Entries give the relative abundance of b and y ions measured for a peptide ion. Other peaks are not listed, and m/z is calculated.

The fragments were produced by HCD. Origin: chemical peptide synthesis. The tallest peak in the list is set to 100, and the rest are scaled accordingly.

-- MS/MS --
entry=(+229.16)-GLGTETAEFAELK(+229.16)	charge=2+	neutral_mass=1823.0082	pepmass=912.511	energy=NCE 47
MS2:
287.1917:100 b1
376.2757:51 y1
400.2757:41 b2
457.2972:42 b3
489.3598:31 y2
558.3448:31 b4
618.4024:9 y3
687.3875:52 b5
689.4395:8 y4
788.4351:32 b6
836.5079:6 y5
859.4723:24 b7
988.5148:29 b8
1135.5833:9 b9

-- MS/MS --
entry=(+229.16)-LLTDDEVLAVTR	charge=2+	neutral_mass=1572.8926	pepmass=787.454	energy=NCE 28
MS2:
175.1190:52 y1
276.1666:12 y2
343.2543:100 b1
375.2350:8 y3
446.2722:9 y4
456.3383:60 b2
557.3860:15 b3
559.3562:8 y5
658.4246:23 y6
672.4130:73 b4
902.4942:59 y8
916.4825:32 b6
1015.5509:24 b7
1017.5211:13 y9
1118.5688:34 y10
1128.6350:11 b8
1199.6721:16 b9
1231.6528:36 y11
1298.7405:9 b10

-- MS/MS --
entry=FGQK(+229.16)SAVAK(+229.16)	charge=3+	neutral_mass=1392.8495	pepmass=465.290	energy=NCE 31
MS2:
205.0972:9 b2
273.6943:2 y3^2
333.1557:8 b3
345.7104:13 b4^2
376.2757:41 y1
424.7450:5 b6^2
447.3128:100 y2
531.3578:26 y6^2
546.3813:98 y3
595.3871:5 y7^2
617.4184:21 y4
623.8978:11 y8^2
690.4136:5 b4
704.4504:27 y5
777.4457:2 b5
848.4828:5 b6